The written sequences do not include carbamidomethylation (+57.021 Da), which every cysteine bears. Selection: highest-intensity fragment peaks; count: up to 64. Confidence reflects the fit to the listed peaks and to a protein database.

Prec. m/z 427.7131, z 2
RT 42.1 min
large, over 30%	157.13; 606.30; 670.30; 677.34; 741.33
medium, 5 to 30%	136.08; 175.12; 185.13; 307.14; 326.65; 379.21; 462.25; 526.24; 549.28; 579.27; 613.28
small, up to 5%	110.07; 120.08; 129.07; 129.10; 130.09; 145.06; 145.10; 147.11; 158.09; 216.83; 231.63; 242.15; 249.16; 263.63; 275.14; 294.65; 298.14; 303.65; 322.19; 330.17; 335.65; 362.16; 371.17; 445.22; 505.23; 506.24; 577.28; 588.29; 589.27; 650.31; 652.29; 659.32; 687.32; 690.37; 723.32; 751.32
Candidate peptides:
- LAGSM(+15.99)GFR | 99%
Modified residues: oxidation on M5
Formula: C36H59N11O11S
Calculated mass: 853.4116 Da
Mass error: +0.0 ppm
Intensity explained: 88%
Bond coverage: 7 of 7
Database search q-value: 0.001
Residues the ladder does not order: none
Annotated peaks:
- imm. F, 120.08
- AG internal, 129.07
- GS internal, 145.06
- a2, 157.13
- y1-17, 158.09
- y1, 175.12
- b2, 185.13
- y4-64^2, 231.63
- b3, 242.15
- y4^2, 263.63
- y5-64^2, 275.14
- y5-18^2, 298.14
- y6-64^2, 303.65
- y5^2, 307.14
- y2, 322.19
- y6-18^2, 326.65
- y6^2, 335.65
- y7-18^2, 362.16
- y7^2, 371.17
- y3, 379.21
- y4-64, 462.25
- y4, 526.24
- y5-64, 549.28
- y6-64, 606.30
- y5, 613.28
- y6-18, 652.29
- y6, 670.30
- y7-64, 677.34
- y7-18, 723.32
- y7, 741.33

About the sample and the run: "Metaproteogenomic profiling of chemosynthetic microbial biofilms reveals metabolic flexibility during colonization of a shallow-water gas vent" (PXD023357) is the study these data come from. The sample: organism: microbial mat metagenome (Epsilon- and Gammaproteobacteria); material: filamentous microbial biofilm; setting: shallow-water marine gas vent, about 3 m depth; extract: total protein, Laemmli buffer and urea, in-gel trypsin digest; method: label-free nanoLC-MS/MS, C18, Q Exactive HF, data-dependent acquisition. The digesting enzyme was trypsin.